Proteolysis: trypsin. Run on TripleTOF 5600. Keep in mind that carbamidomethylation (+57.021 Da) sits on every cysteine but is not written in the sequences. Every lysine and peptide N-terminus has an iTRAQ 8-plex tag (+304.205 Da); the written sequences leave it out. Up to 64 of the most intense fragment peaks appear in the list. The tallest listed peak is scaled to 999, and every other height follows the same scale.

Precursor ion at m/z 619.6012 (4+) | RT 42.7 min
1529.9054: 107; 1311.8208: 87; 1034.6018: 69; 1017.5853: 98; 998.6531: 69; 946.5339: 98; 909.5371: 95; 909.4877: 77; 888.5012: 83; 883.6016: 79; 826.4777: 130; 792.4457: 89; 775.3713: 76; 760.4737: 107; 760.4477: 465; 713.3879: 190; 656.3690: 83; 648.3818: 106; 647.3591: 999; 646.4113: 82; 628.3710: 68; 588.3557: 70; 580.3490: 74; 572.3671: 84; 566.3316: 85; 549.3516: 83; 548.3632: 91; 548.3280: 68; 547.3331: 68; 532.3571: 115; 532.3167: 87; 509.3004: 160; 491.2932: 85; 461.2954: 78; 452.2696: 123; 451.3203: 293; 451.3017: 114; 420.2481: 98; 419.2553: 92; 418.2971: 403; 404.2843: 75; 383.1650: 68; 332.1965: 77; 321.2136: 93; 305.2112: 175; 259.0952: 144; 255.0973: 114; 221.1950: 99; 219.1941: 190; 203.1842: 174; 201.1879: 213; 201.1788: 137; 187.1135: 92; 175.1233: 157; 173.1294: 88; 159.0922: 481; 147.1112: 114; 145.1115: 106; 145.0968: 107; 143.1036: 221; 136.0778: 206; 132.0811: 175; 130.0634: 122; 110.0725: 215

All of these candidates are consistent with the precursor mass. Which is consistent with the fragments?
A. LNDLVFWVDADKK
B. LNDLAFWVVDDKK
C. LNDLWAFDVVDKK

C fits best. Ion types: b and y; matched: 6 for A, 7 for B and 11 for C.

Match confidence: very strong
Identified fragments:
159.0922,W immonium
305.2112,tag ion
418.2971,b1
451.3203,y1
549.3516,y4^2
647.3591,b3
760.4477,b4
883.6016,y2
946.5339,b5
998.6531,y3
1017.5853,b6
1311.8208,y6
1529.9054,y8